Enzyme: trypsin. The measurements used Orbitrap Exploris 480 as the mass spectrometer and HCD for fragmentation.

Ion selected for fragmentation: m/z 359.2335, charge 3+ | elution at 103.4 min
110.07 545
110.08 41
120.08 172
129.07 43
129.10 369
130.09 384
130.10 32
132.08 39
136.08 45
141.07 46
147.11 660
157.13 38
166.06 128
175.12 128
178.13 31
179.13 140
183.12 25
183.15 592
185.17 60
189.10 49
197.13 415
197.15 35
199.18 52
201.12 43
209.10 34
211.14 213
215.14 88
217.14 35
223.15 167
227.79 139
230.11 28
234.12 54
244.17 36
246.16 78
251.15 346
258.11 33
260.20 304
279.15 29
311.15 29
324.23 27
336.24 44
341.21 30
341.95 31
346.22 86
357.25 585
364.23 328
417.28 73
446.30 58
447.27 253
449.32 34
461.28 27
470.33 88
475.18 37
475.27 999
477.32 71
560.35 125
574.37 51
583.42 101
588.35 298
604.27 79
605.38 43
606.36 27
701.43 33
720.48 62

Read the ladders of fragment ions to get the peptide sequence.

The neutral mass is 1074.679 Da for the 3+ precursor at m/z 359.2335.

From the C-terminus, the y series, with water plus one proton (19.018) as its origin:
y1 147.11: +128.09 = K
y2 260.20: +113.09 = L/I
y3 357.25: +97.05 = P
y4 470.33: +113.08 = L/I
y5 583.42: +113.09 = L/I
y6 720.48: +137.06 = H
From: last y ion; to: whole peptide (MH+); difference: 355.21 = a gap, not read here

Result: <gap 355.21>HLLPLK, incomplete where a mass is shown. Read L as L or I.

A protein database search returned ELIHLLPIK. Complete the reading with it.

355.21 Da is ELI, whose residues add up to 355.211.
The whole peptide comes to 1074.680 Da, against 1074.679 measured.

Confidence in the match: confident, 99%
Labelled peaks: 110.07 is immonium H, 129.10 is y1-H2O, 130.09 is y1-NH3, 147.11 is y1, 179.13 is y3^2, 183.15 is LP-CO internal, 211.14 is LP internal, 215.14 is a2, 223.15 is IH-CO internal, 251.15 is IH internal, 260.20 is y2, 324.23 is LLP internal, 357.25 is y3, 364.23 is LIH internal, 417.28 is y7^2, 470.33 is y4, 475.27 is b4-H2O, 477.32 is LIHL internal, 583.42 is y5, 588.35 is b5-H2O, 606.36 is b5, 701.43 is b6-H2O, 720.48 is y6